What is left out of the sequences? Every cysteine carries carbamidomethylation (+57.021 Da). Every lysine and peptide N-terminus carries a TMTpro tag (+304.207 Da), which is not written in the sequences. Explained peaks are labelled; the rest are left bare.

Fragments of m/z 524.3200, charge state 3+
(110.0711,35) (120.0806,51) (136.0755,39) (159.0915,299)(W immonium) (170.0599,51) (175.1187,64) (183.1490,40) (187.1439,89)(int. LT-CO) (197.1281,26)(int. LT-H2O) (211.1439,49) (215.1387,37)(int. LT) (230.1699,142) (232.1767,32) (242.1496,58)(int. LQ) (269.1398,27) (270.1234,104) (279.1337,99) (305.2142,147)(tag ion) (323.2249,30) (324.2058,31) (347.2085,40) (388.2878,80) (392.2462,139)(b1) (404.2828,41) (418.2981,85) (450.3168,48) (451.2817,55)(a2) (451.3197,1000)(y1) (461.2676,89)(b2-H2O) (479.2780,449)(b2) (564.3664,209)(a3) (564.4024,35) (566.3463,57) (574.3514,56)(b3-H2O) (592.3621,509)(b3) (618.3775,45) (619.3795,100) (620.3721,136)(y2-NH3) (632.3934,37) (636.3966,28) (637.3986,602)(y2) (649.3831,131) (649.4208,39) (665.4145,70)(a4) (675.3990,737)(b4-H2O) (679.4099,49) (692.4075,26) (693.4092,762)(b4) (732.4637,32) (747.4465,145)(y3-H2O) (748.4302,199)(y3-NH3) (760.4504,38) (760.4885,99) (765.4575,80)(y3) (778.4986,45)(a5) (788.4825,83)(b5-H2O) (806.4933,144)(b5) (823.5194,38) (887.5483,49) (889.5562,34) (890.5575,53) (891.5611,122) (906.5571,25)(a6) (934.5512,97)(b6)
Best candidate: SSLTLQWK, confident
Mods: only the fixed ones | Chemical formula: C60[13C]14H121N13[15N]4O19 | Theoretical neutral mass: 1569.9376 Da | Precursor mass error: +0.4 ppm | Backbone bonds with an ion: 7 of 7 | From protein: Fibronectin type III domain-containing protein 3B (Fndc3b, Q6NWW9) | Location: 396-403 | Order not shown by the fragments: none

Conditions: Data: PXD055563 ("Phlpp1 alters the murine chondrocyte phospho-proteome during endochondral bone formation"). Biological source: Mus musculus. Experimental condition: material: chondrocytes; extract: total protein (unenriched); fraction: 07. Proteolytic enzyme: trypsin. Acquisition instrument: Orbitrap Fusion Lumos.